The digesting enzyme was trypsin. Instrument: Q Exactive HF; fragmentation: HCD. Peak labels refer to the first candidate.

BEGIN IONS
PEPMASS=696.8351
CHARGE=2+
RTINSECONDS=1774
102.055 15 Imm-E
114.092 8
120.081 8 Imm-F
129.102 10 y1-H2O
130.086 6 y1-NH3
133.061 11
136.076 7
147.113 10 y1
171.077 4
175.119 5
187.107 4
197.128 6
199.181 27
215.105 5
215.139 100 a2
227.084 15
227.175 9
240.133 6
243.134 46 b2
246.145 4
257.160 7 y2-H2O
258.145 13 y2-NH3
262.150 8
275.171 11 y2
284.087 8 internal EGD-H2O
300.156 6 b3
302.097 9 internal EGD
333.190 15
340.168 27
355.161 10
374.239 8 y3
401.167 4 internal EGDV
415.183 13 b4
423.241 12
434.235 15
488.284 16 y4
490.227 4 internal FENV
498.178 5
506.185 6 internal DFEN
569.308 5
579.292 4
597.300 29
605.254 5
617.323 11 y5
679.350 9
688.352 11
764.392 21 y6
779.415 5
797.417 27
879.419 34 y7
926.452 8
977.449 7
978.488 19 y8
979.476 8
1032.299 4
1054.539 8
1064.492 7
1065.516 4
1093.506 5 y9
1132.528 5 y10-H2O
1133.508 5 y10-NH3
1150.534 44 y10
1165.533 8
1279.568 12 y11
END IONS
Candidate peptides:
  LEGDVDFENVQK 0.99
Theoretical neutral mass: 1391.6569 Da | Error: -0.9 ppm | Cleavages seen: 11 of 11 | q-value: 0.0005 | Precursor neutral mass: 1391.656 Da | Stretches of unproven order: none